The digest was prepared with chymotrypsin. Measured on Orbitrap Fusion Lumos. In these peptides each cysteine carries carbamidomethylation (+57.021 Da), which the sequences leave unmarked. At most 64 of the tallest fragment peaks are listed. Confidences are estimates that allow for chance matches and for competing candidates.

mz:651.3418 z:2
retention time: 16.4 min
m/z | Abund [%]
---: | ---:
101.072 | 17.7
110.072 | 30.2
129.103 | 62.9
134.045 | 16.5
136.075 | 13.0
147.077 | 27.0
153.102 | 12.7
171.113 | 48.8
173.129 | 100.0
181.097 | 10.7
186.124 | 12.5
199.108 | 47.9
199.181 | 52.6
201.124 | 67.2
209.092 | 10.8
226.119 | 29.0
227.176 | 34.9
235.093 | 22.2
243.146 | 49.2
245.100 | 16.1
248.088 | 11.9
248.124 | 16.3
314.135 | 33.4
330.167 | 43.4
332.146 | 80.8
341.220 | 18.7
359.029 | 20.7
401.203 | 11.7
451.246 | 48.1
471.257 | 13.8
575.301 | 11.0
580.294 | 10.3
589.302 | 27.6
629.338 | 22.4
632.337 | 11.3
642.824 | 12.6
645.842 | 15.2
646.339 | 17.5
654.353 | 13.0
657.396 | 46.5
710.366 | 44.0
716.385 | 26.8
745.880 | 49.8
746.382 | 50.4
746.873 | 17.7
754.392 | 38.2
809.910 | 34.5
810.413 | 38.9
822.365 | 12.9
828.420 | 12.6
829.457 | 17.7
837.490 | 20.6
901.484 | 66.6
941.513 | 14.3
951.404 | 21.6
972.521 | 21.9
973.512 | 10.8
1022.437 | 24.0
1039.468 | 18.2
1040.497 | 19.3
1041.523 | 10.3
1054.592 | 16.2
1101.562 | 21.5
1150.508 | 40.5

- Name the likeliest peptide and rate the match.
  TVEAPM[Oxidation]PKLATQ
Probability correct: 0.99

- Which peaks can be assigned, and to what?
  101.072 = immonium Q, 147.077 = y1, 173.129 = a2, 201.124 = b2, 248.124 = y2, 330.167 = b3, 401.203 = b4, 451.246 = y8++, 642.824 = precursor-NH3++, 657.396 = y6, 837.490 = y8-CH4SO, 901.484 = y8, 972.521 = y9, 1101.562 = y10